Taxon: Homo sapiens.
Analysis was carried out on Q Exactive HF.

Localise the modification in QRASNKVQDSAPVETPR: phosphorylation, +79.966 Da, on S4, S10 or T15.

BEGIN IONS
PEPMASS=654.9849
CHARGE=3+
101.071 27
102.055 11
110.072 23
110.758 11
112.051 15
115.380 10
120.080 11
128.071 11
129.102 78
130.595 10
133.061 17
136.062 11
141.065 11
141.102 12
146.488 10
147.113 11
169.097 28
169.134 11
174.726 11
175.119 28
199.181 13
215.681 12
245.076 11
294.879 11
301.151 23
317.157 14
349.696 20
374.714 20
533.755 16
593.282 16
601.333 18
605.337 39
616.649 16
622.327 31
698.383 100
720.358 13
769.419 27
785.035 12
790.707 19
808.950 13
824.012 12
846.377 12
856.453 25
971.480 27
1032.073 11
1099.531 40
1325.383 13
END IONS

Putting the modification on S4 matches y8 at 856.453, y9 at 971.480 and y10 at 1099.531; putting it on S10 does not. Supporting ion data: y6 at 698.383, y9 at 971.480 and y10 at 1099.531. Fit: S4, not T15. The site is S4: QRAS(+79.97)NKVQDSAPVETPR.

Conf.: firm
Peak assignments: 698.383 is y6, 1099.531 is y10, 622.327 is precursor-H3PO4(3+), 175.119 is y1, 971.480 is y9, 769.419 is y7, 101.071 is a1, 856.453 is y8, 349.696 is y6(2+), 601.333 is y5, 102.055 is imm. E